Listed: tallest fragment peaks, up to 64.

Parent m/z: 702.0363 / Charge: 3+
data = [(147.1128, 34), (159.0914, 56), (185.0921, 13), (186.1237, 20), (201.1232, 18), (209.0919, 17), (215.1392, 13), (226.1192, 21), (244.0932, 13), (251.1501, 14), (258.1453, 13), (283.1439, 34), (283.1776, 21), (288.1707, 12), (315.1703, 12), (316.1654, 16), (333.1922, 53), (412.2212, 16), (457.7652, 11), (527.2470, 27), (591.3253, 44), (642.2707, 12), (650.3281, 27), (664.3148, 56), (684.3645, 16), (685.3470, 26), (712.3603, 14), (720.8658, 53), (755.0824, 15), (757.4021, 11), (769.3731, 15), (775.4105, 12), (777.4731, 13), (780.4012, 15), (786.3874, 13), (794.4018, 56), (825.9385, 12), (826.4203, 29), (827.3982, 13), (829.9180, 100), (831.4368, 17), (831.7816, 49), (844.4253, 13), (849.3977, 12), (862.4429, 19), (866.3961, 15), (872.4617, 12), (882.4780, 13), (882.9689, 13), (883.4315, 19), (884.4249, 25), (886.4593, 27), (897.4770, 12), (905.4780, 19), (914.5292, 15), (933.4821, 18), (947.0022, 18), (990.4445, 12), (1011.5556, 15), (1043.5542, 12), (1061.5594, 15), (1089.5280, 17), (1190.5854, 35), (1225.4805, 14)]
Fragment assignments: [(147.1128, "y1 +K"), (333.1922, "y2 +W"), (777.4731, "y6"), (914.5292, "y7 +H"), (457.7652, "y7++"), (1043.5542, "y8 +E"), (757.4021, "y13++"), (591.3253, "b5"), (775.4105, "b7 +PS"), (862.4429, "b8 +S"), (933.4821, "b9 +A"), (1190.5854, "b11 +QE"), (664.3148, "b12++ +H"), (720.8658, "b13++ +L"), (794.4018, "b14++ +F"), (829.9180, "b15++ +A"), (886.4593, "b16++ +I"), (316.1654, "y2-NH3"), (844.4253, "b8-H2O"), (712.3603, "b13-NH3++"), (185.0921, "internal-PS"), (215.1392, "internal-LT"), (251.1501, "internal-HL"), (159.0914, "W immonium")]
Best candidate: RGYLTPSSAQEHLFAIWK
Assignment confidence: firm
Lower-ranked matches: none
Formula: C98H146N26O26; Precursor error: -1.5 ppm; Matched intensity: 50%; Cleavages seen: 12 of 17; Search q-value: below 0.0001; Taxon: Mus musculus; Observed mass: 2103.087 Da

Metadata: Species: Mus musculus. Sample conditions: strain: NRAS-mutated mouse melanoma cells; material: cultured melanoma cells; medium: HAM F-12 with 10% fetal bovine serum; extract: anti-ARAF immunoprecipitation, on-bead tryptic digest. For digestion, trypsin was used. How were the spectra acquired? On Q Exactive HF-X, using HCD.